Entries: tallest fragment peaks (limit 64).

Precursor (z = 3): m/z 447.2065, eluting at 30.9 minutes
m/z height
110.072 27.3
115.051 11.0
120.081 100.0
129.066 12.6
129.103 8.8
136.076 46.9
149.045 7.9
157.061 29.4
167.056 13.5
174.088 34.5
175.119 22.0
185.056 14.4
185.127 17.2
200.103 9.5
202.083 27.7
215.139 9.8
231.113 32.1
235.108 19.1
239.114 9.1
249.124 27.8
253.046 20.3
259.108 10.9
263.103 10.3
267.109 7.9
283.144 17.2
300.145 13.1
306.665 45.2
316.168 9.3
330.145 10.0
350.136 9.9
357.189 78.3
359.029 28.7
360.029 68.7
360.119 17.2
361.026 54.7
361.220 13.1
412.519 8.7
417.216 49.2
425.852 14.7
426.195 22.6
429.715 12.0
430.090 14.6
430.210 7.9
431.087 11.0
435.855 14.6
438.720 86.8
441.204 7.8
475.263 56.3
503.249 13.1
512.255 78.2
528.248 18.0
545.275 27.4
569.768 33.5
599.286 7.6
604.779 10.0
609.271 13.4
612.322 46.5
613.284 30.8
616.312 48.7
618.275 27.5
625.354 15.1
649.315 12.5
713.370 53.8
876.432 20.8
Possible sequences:
- NSDFYTHNSVR, probability 0.99
Mods: none; Precursor mass error: +1.8 ppm; Intensity explained: 55%; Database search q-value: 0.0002
Fragment matches: 175.119 is y1; 361.220 is y3; 475.263 is y4; 612.322 is y5; 306.665 is y5++; 713.370 is y6; 357.189 is y6++; 876.432 is y7; 438.720 is y7++; 512.255 is y8++; 569.768 is y9++; 613.284 is y10++; 202.083 is b2; 429.715 is y7-H2O++; 430.210 is y7-NH3++; 503.249 is y8-H2O++; 185.056 is b2-NH3; 174.088 is a2; 441.204 is precursor-H2O+++; 235.108 is internal DF-CO; 239.114 is internal TH; 263.103 is internal DF; 350.136 is internal SDF; 110.072 is imm. H; 120.081 is imm. F; 136.076 is imm. Y

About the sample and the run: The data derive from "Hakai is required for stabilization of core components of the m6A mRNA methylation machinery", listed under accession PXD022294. Biological source: Drosophila melanogaster. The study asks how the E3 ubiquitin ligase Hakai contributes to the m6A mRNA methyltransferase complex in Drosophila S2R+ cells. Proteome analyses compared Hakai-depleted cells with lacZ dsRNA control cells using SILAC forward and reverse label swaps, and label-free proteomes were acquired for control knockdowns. Cleaved with trypsin. Acquisition: HCD on Q Exactive Plus.